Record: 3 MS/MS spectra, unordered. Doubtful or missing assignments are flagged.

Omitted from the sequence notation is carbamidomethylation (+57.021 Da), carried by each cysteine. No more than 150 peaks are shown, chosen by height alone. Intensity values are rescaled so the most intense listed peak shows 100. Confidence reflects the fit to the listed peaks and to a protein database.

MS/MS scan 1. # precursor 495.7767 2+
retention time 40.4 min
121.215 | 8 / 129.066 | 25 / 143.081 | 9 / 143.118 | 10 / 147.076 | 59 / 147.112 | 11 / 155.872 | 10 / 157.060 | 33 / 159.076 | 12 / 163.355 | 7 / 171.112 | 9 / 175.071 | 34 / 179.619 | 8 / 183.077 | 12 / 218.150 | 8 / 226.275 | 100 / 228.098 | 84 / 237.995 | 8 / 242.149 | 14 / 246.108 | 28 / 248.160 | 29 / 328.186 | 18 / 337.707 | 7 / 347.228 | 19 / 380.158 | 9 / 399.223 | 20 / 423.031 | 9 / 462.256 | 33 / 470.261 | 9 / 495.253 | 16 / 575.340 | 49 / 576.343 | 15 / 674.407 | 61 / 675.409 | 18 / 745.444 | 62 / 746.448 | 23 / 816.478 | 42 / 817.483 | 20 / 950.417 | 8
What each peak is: 147.112: y1, 248.160: y2, 347.228: y3, 462.256: y4, 575.340: y5, 674.407: y6, 337.707: y6^2+, 745.444: y7, 816.478: y8, 175.071: b2, 246.108: b3, 157.060: b2-H2O, 228.098: b3-H2O, 147.076: a2, 143.081: internal AA, 143.118: internal AV-CO, 159.076: internal SA, 171.112: internal AV, 242.149: internal AAV, 328.186: internal VID, 399.223: internal AVID, 576.343: y5 isotope, 675.409: y6 isotope, 746.448: y7 isotope, 817.483: y8 isotope
Possible sequences:
1. SSAAVIDVTK: confident, 99%

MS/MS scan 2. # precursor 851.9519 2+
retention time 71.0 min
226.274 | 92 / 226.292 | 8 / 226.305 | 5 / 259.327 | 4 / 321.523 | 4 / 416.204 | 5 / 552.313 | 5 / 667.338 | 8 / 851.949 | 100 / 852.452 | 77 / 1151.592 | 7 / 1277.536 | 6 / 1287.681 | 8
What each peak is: 552.313: y4, 667.338: y5, 1287.681: y11, 416.204: b3, 1151.592: b10, 851.949: precursor^2+, 852.452: precursor^2+ isotope
Possible sequences:
1. CVRPPLVVDDITYR: possible, 60%

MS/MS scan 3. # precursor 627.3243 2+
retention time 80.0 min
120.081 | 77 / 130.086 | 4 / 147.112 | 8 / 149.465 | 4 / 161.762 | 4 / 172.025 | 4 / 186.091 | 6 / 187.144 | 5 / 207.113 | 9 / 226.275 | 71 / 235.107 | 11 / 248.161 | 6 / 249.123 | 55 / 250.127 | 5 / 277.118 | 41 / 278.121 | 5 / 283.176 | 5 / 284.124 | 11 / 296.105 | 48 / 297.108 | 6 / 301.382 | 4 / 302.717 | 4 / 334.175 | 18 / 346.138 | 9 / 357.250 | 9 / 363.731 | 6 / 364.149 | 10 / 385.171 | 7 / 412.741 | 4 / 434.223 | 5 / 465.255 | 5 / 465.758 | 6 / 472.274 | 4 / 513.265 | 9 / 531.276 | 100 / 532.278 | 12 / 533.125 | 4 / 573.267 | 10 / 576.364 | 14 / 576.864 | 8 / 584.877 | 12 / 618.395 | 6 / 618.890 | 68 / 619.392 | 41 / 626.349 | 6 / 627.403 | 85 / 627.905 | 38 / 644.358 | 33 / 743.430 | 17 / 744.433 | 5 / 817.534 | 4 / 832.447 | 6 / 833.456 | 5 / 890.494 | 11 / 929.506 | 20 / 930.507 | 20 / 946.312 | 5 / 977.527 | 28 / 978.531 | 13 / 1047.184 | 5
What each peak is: 147.112: y1, 248.161: y2, 434.223: y4, 531.276: y5, 644.358: y6, 743.430: y7, 890.494: y8, 977.527: y9, 277.118: b2, 364.149: b3, 130.086: y1-NH3, 513.265: y5-H2O, 346.138: b3-H2O, 249.123: a2, 207.113: internal SF-CO, 235.107: internal SF, 284.124: internal PGE, 334.175: internal SFV, 385.171: internal PGET, 120.081: F immonium, 250.127: a2 isotope, 278.121: b2 isotope, 532.278: y5 isotope, 744.433: y7 isotope, 978.531: y9 isotope
Possible sequences:
1. FESFVLPGETK: confident, 99%

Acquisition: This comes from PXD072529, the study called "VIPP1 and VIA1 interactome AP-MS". The study covers Synechocystis sp. PCC 6803 and Chlamydomonas reinhardtii. Sample conditions: extract: co-immunoprecipitation eluate, in-gel trypsin digest. Proteins were proteolysed with trypsin. Peptides were fragmented with HCD.